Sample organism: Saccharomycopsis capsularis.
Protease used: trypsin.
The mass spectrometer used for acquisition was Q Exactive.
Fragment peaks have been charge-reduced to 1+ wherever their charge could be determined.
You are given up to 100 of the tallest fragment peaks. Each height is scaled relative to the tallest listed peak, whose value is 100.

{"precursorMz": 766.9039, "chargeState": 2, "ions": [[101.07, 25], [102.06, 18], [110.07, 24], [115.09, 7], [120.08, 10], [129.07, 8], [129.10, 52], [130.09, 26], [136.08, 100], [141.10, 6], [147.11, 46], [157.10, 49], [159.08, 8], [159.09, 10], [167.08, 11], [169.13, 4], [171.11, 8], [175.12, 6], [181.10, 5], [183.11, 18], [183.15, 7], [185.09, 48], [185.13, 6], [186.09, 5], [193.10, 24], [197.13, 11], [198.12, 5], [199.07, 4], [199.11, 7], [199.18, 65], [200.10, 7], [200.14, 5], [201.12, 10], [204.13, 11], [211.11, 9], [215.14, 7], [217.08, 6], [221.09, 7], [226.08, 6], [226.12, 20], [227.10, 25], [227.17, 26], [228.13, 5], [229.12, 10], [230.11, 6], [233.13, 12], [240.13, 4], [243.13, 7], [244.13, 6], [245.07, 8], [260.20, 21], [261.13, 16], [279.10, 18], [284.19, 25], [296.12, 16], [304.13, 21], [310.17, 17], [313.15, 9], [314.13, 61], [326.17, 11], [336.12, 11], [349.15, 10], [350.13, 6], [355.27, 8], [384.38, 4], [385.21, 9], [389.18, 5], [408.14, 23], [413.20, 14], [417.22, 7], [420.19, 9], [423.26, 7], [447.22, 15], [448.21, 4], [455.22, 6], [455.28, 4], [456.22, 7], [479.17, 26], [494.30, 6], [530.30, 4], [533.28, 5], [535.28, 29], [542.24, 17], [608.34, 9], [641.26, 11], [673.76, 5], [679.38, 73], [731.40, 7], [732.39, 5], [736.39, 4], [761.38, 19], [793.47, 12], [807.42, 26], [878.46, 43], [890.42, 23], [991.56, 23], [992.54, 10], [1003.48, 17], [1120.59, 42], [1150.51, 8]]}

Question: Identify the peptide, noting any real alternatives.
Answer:
1) IIGVM[+15.9949]IESNINEGK 0.99

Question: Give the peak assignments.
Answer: 147.11 -> y1; 204.13 -> y2; 447.22 -> y4; 761.38 -> y7; 890.42 -> y8; 227.17 -> b2; 284.19 -> b3; 530.30 -> b5; 129.10 -> y1-H2O; 130.09 -> y1-NH3; 199.18 -> a2; 102.06 -> Imm-E